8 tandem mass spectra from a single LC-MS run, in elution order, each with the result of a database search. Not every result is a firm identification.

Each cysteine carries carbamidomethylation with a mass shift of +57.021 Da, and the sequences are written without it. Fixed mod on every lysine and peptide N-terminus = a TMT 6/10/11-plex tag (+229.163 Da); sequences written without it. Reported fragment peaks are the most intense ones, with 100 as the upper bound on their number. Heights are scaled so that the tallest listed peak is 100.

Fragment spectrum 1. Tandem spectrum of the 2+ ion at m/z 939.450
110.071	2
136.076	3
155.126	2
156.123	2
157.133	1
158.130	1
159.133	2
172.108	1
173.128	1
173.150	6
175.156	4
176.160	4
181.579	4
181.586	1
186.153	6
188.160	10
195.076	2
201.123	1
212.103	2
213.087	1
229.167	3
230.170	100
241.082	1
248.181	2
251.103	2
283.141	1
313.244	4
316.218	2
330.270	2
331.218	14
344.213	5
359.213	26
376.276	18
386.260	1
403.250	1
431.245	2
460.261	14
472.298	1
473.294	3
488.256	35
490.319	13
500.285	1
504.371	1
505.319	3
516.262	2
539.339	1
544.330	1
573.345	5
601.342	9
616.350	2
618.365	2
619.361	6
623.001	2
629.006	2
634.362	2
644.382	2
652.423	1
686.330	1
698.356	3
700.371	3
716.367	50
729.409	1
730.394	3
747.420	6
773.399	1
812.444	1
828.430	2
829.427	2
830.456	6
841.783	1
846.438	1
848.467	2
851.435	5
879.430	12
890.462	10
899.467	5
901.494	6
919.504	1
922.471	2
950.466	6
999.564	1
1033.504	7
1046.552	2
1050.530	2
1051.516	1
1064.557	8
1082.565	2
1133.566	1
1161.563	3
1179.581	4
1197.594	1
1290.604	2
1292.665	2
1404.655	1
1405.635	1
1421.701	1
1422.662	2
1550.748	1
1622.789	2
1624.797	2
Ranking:
1) EEIDYAT[Phospho]QENK - 99%
Modifications: phosphorylation on T7
Bonds covered: 10 of 10
Labelled peaks: [(230.17, "intact tag"), (716.37, "b(4)+"), (488.26, "b(2)+"), (359.21, "b(1)+"), (376.28, "y(1)+"), (331.22, "a(1)+"), (460.26, "a(2)+"), (490.32, "y(2)+"), (879.43, "b(5)+"), (890.46, "precursor-H3PO4++"), (601.34, "b(3)+"), (1064.56, "y(7)-H3PO4+"), (1033.50, "b(7)-H3PO4+"), (830.46, "y(5)-H3PO4+"), (619.36, "y(3)+"), (747.42, "y(4)+"), (950.47, "b(6)+"), (901.49, "y(6)-H3PO4+"), (573.35, "a(3)+"), (851.44, "a(5)+"), (1179.58, "y(8)-H3PO4+"), (730.39, "y(4)-NH3+"), (136.08, "imm. Y"), (698.36, "b(4)-H2O+"), (473.29, "y(2)-NH3+"), (1161.56, "b(8)-H3PO4+"), (922.47, "a(6)+"), (1292.67, "y(9)-H3PO4+"), (1290.60, "b(9)-H3PO4+"), (729.41, "y(4)-H2O+"), (1404.66, "b(10)-H3PO4+"), (1421.70, "y(10)-H3PO4+")]

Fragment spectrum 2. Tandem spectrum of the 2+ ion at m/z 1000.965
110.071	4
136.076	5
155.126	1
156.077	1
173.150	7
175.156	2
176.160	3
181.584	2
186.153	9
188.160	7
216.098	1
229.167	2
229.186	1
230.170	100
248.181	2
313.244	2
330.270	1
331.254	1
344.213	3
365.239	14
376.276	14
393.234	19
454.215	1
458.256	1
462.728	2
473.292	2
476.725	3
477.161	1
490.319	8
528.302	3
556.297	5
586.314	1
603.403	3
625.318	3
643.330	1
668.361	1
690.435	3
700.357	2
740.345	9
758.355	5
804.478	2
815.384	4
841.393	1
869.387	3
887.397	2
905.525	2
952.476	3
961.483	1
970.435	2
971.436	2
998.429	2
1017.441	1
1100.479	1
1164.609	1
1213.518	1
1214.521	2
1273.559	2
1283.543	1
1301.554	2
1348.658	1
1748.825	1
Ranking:
1) YYSDEET[Phospho]NSLNK - 90%
2) YYS[Phospho]DEETNSLNK - 10%
Same sequence; the site is what is uncertain.
Modifications: phosphorylation on T7
Bonds covered: 10 of 11
Labelled peaks under the best match: [(230.17, "intact tag"), (393.23, "b(1)+"), (365.24, "a(1)+"), (376.28, "y(1)+"), (740.35, "b(4)-H2O+"), (490.32, "y(2)+"), (136.08, "imm. Y"), (758.36, "b(4)+"), (556.30, "b(2)+"), (690.44, "y(4)+"), (528.30, "a(2)+"), (625.32, "b(3)-H2O+"), (603.40, "y(3)+"), (869.39, "b(5)-H2O+"), (998.43, "b(6)-H2O+"), (804.48, "y(5)+"), (473.29, "y(2)-NH3+"), (887.40, "b(5)+"), (643.33, "b(3)+"), (1213.52, "b(8)-H3PO4+")]

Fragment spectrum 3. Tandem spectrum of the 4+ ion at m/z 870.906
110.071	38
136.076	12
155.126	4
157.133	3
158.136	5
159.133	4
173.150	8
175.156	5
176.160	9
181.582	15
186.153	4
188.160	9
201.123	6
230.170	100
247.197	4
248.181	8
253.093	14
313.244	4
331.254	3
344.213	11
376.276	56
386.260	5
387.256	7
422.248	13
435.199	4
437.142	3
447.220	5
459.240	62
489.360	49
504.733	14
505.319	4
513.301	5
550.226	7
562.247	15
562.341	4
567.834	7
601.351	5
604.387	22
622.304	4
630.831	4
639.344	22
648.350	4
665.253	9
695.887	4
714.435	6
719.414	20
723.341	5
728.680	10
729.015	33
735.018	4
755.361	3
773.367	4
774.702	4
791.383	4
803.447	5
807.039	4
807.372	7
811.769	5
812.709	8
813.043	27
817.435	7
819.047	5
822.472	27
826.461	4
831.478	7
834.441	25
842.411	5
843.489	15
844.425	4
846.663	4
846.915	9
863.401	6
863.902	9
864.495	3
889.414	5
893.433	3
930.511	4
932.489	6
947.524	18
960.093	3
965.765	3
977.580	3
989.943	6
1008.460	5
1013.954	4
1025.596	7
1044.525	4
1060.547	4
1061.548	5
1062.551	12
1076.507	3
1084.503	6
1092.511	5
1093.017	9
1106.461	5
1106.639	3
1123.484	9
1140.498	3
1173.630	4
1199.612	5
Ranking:
1) NDYRDDDIKENYS[Phospho]DHDIDDDIK - 95%
2) NDYRDDDIKENY[Phospho]SDHDIDDDIK - 5%
Same sequence; the site is what is uncertain.
Modifications: phosphorylation on S13
Bonds covered: 14 of 21
Labelled peaks under the best match: [(230.17, "intact tag"), (459.24, "b(2)+"), (376.28, "y(1)+"), (489.36, "y(2)+"), (110.07, "imm. H"), (834.44, "y(5)+"), (604.39, "y(3)+"), (719.41, "y(4)+"), (947.52, "y(6)+"), (562.25, "b(7)++"), (504.73, "b(6)++"), (253.09, "DH internal"), (136.08, "imm. Y"), (1062.55, "y(7)+"), (344.21, "b(1)+"), (1093.02, "b(14)-H3PO4++ 13C"), (1123.48, "b(7)+"), (550.23, "DYRD internal"), (714.44, "IKEN internal"), (863.40, "y(17)+++"), (1008.46, "b(6)+"), (1106.46, "b(7)-NH3+"), (1199.61, "y(8)+"), (1092.51, "b(14)-H3PO4++"), (601.35, "KEN internal"), (447.22, "b(5)++"), (435.20, "DYR internal"), (622.30, "b(3)+"), (893.43, "b(5)+")]

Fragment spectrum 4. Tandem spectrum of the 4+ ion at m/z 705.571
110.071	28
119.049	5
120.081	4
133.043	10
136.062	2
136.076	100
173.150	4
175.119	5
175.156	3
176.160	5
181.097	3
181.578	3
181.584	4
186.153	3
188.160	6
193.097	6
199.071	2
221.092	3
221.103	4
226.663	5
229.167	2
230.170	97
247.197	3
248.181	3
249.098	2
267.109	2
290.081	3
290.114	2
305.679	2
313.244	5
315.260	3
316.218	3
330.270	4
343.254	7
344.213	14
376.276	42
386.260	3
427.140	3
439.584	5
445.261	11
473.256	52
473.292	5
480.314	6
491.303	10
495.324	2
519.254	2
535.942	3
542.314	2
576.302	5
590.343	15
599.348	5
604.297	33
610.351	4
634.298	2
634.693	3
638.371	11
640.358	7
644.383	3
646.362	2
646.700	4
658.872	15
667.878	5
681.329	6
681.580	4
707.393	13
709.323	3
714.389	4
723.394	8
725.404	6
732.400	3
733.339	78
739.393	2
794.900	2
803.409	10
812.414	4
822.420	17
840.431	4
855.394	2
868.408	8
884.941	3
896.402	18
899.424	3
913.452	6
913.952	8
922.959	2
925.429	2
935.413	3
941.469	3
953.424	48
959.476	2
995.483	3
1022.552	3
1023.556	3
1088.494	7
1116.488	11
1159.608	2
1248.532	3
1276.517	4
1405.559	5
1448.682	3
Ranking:
1) NEMEYGYCEHKDS[Phospho]FDK - 99%
Modifications: phosphorylation on S13
Bonds covered: 12 of 15
Labelled peaks: [(136.08, "imm. Y"), (230.17, "intact tag"), (733.34, "b(4)+"), (473.26, "b(2)+"), (953.42, "b(6)+"), (376.28, "y(1)+"), (604.30, "b(3)+"), (110.07, "imm. H"), (896.40, "b(5)+"), (822.42, "y(5)-H3PO4+"), (590.34, "y(6)-H3PO4++"), (658.87, "y(7)-H3PO4++"), (344.21, "b(1)+"), (707.39, "y(4)-H3PO4+"), (445.26, "a(2)+"), (1116.49, "b(7)+"), (638.37, "y(3)+"), (491.30, "y(2)+"), (133.04, "imm. C(cam)"), (803.41, "y(9)-H3PO4++"), (723.39, "y(8)-H3PO4++"), (913.95, "y(11)-H3PO4++ 13C"), (868.41, "a(5)+"), (1088.49, "a(7)+"), (913.45, "y(11)-H3PO4++"), (193.10, "YG-CO internal"), (576.30, "a(3)+"), (473.29, "y(2)-H2O+"), (1405.56, "b(9)+"), (1276.52, "b(8)+"), (120.08, "imm. F"), (610.35, "HKD internal"), (884.94, "y(10)-H3PO4++"), (221.09, "YG internal"), (316.22, "a(1)+"), (427.14, "CEH internal"), (935.41, "b(6)-H2O+"), (290.08, "CE internal"), (739.39, "EHKD internal"), (495.32, "HK internal"), (925.43, "a(6)+"), (267.11, "EH internal"), (249.10, "EH-H2O internal")]

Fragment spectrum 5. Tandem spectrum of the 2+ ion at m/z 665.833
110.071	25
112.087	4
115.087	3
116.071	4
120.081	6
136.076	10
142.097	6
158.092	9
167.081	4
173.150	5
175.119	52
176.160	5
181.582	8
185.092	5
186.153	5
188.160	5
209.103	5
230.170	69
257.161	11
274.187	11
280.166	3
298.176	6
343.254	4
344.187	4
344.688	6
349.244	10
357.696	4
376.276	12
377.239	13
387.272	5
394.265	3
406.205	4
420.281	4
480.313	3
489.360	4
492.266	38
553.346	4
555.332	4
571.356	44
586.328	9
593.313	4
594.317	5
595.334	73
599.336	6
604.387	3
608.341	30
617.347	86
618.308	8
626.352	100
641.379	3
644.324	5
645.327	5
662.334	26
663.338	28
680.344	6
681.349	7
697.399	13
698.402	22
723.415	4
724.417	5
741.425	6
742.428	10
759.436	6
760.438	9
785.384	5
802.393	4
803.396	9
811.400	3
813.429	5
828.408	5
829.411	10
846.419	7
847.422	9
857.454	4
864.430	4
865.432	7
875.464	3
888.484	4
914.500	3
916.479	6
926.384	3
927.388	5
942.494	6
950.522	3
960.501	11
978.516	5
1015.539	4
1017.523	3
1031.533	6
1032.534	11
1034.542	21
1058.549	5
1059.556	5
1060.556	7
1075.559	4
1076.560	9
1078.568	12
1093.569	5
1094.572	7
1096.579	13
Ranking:
1) FDTS[Phospho]PSIVR - 98%
Modifications: phosphorylation on S4
Bonds covered: 7 of 8
Labelled peaks: [(230.17, "intact tag"), (175.12, "y(1)+"), (571.36, "y(5)+"), (492.27, "b(2)+"), (662.33, "b(4)-H3PO4+"), (377.24, "b(1)+"), (257.16, "y(2)-NH3+"), (274.19, "y(2)+"), (349.24, "a(1)+"), (158.09, "y(1)-NH3+"), (846.42, "b(6)-H3PO4+"), (298.18, "PSI internal"), (741.43, "y(7)-H3PO4+"), (120.08, "imm. F"), (387.27, "y(3)+"), (112.09, "imm. R-NH3"), (553.35, "y(5)-H2O+"), (593.31, "b(3)+"), (280.17, "PSI-H2O internal"), (926.38, "b(6)-H2O+")]

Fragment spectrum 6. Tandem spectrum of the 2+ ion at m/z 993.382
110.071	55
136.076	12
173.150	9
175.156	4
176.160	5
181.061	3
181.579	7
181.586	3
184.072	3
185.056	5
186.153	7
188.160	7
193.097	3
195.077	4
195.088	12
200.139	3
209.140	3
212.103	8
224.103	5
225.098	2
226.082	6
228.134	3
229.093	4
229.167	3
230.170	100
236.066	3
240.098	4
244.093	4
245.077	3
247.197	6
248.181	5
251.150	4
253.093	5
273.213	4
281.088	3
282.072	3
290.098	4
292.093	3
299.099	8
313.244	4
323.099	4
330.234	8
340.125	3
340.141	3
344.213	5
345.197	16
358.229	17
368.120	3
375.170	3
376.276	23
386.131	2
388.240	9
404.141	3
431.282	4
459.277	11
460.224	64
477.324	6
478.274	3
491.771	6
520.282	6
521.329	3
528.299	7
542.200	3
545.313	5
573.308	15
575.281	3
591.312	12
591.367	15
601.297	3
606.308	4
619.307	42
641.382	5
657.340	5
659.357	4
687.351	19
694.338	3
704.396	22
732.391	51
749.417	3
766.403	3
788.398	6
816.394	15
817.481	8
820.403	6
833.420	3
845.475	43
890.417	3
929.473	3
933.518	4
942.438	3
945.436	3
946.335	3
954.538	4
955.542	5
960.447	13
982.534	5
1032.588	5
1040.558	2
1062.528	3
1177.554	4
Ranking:
1) QTCLLHGYS[Phospho]DNS[Phospho]DS - 60%
2) QTCLLHGY[Phospho]S[Phospho]DNSDS - 20%
3) QTCLLHGY[Phospho]SDNS[Phospho]DS - 15%
Same sequence; the site is what is uncertain.
Labelled peaks under the best match: [(230.17, "intact tag"), (110.07, "imm. H"), (732.39, "b(4)+"), (845.48, "b(5)+"), (619.31, "b(3)+"), (704.40, "a(4)+"), (358.23, "b(1)+"), (591.31, "a(3)+"), (136.08, "imm. Y"), (459.28, "b(2)+"), (817.48, "a(5)+"), (330.23, "a(1)+"), (520.28, "b(7)++"), (982.53, "b(6)+"), (290.10, "y(3)-H3PO4+"), (431.28, "a(2)+"), (954.54, "a(6)+"), (601.30, "b(3)-H2O+"), (404.14, "y(4)-H3PO4+"), (375.17, "TCL internal")]

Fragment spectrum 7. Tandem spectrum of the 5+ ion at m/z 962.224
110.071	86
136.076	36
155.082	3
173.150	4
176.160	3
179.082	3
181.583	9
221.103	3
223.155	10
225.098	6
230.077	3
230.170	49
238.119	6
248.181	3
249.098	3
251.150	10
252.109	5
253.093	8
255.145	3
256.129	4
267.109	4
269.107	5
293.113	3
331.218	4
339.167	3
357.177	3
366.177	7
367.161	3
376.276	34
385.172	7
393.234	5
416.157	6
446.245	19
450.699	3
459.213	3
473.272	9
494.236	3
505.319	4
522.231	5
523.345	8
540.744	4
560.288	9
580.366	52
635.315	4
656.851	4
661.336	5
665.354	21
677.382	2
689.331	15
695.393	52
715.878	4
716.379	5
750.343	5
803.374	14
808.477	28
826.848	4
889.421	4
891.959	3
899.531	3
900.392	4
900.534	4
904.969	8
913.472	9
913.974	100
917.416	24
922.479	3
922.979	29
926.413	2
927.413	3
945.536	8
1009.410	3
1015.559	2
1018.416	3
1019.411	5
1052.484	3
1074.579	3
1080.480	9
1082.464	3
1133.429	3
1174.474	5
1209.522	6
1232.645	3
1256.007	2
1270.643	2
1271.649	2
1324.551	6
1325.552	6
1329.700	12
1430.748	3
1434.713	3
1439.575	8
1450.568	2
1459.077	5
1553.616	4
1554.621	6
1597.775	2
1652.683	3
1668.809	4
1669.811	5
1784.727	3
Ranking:
1) TDNENNYEDDNVMHNQS[Phospho]DYQYDHLLTPGTEHLDGFK - 45%
2) TDNENNYEDDNVMHNQSDY[Phospho]QYDHLLTPGTEHLDGFK - 25%
3) TDNENNYEDDNVMHNQSDYQY[Phospho]DHLLTPGTEHLDGFK - 25%
Same sequence; the site is what is uncertain.
Labelled peaks under the best match: [(110.07, "imm. H"), (580.37, "y(3)+"), (695.39, "y(4)+"), (230.17, "intact tag"), (136.08, "imm. Y"), (376.28, "y(1)+"), (808.48, "y(5)+"), (917.42, "b(6)+"), (665.35, "y(10)++"), (446.25, "b(2)+"), (689.33, "b(4)+"), (803.37, "b(5)+"), (1329.70, "y(10)+"), (223.16, "HL-CO internal"), (251.15, "HL internal"), (560.29, "b(3)+"), (473.27, "y(6)++"), (1080.48, "b(7)+"), (253.09, "DH internal"), (523.35, "y(2)+"), (945.54, "y(6)+"), (1439.58, "b(10)+"), (385.17, "PGTE internal"), (366.18, "DHL internal"), (1554.62, "b(11)+ 13C"), (225.10, "DH-CO internal"), (1325.55, "b(9)+ 13C"), (238.12, "TPG-H2O internal"), (1324.55, "b(9)+"), (1209.52, "b(8)+"), (416.16, "YDH internal"), (269.11, "MH internal"), (252.11, "HN internal"), (522.23, "PGTEH internal"), (661.34, "a(4)+"), (716.38, "y(11)++ 13C"), (715.88, "y(11)++"), (1553.62, "b(11)+"), (331.22, "b(1)+"), (635.32, "PGTEHL internal"), (267.11, "EH internal"), (900.39, "b(6)-NH3+"), (256.13, "TPG internal"), (889.42, "a(6)+"), (1009.41, "b(15)-NH3++"), (1052.48, "y(24)+++"), (1652.68, "b(12)+"), (249.10, "EH-H2O internal"), (230.08, "DN internal"), (155.08, "PG internal"), (1430.75, "y(11)+"), (293.11, "YE internal"), (357.18, "TPGT internal"), (1232.65, "y(9)+"), (1074.58, "y(7)+"), (677.38, "y(4)-H2O+")]

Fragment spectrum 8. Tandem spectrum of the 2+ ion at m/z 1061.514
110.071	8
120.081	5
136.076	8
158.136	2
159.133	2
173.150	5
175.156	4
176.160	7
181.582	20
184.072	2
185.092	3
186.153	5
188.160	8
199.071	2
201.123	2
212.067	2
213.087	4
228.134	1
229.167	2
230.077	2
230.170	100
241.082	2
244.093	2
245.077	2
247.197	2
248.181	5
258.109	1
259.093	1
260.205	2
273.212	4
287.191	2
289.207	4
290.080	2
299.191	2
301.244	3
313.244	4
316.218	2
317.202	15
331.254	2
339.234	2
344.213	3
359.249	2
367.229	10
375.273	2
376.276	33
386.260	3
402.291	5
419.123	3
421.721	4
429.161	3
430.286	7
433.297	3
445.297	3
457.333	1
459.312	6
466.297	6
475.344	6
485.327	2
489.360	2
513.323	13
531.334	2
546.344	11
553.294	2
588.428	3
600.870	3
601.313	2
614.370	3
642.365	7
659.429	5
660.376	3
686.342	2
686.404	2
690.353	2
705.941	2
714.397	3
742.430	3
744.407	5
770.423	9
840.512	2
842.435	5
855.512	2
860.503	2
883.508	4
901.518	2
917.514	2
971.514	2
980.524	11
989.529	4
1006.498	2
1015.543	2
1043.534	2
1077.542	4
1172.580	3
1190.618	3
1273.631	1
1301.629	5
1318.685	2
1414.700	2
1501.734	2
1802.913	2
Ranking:
1) SLT[Phospho]EQLCEEISM[Oxidation]K - 90%
2) SLTEQLCEEIS[Phospho]M[Oxidation]K - 10%
Same sequence; the site is what is uncertain.
Modifications: phosphorylation on T3 and oxidation on M12
Bonds covered: 3 of 12
Labelled peaks under the best match: [(230.17, "intact tag"), (376.28, "y(1)+"), (317.20, "b(1)+"), (513.32, "b(3)-H3PO4+"), (546.34, "y(3)-CH4SO+"), (770.42, "b(5)-H3PO4+"), (642.37, "b(4)-H3PO4+"), (430.29, "b(2)+"), (459.31, "y(2)-CH4SO+"), (659.43, "y(4)-CH4SO+"), (1301.63, "b(9)-H3PO4+"), (402.29, "a(2)+"), (289.21, "a(1)+"), (883.51, "b(6)-H3PO4+"), (1077.54, "y(7)-CH4SO+"), (1172.58, "b(8)-H3PO4+"), (419.12, "CEE internal"), (917.51, "y(6)-CH4SO+"), (1043.53, "b(7)-H3PO4+"), (1414.70, "b(10)-H3PO4+"), (1318.69, "y(9)-CH4SO+"), (1501.73, "b(11)-H3PO4+"), (359.25, "y(1)-NH3+")]

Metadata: Organism: Plasmodium falciparum 3D7. The sample: strain: 3D7 DiCre PP7-HA:loxP; material: schizonts (saponin-lysed parasite pellet); medium: RPMI 1640 with Albumax II in human erythrocytes; extract: SMOAC phosphopeptide enrichment, basic reversed-phase fractionation; tmt channels: vehicle (DMSO) vs rapamycin-induced PP7 disruption, 5 each; fraction: fraction 4. The proteins had been digested by trypsin. The mass spectrometer used was Orbitrap Eclipse, with HCD as the fragmentation method.